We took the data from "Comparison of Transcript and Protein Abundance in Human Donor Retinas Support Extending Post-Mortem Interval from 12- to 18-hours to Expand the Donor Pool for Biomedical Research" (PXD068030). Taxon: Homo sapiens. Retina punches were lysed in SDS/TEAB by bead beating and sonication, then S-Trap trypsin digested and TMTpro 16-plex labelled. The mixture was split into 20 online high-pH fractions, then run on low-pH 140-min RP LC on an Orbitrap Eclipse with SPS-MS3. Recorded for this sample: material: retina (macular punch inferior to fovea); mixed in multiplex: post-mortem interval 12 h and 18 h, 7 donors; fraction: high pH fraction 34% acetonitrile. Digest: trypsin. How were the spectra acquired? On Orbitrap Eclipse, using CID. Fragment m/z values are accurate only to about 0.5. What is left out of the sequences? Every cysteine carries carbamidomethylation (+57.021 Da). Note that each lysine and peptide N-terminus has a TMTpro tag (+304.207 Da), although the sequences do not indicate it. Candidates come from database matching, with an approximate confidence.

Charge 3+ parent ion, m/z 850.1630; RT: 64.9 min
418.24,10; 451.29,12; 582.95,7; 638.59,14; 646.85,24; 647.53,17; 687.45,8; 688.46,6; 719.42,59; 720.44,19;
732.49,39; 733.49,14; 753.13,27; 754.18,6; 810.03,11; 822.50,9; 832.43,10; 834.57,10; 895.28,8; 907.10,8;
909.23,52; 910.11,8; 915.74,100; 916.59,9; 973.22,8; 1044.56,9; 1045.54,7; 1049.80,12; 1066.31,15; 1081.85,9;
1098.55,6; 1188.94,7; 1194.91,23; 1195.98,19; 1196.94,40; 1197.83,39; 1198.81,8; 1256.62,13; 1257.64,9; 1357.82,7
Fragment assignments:
b1+: 418.24
y1+: 451.29
y5++: 582.95
y6++: 646.85
b3+: 719.42
b3+ iso1: 720.44
y4+: 732.49
y4+ iso1: 733.49
y8++: 753.13
y9++: 810.03
b10++: 909.23
y11++: 915.74
y12++: 973.22
b6+: 1044.56
b6+ iso1: 1045.54
b13++: 1049.80
y13++: 1066.31
b8+: 1256.62
b8+ iso1: 1257.64
Call: LWDPNNPDQKPALK
P(correct): 99%
Modified residues: only the fixed ones
Molecular formula: C98[13C]21H189N23[15N]6O31
Precursor error: +1.6 ppm
Matched intensity: 62%
Neutral mass: 2547.467 Da
Stretches of unproven order: P4-N5, P7-D8, P11-L13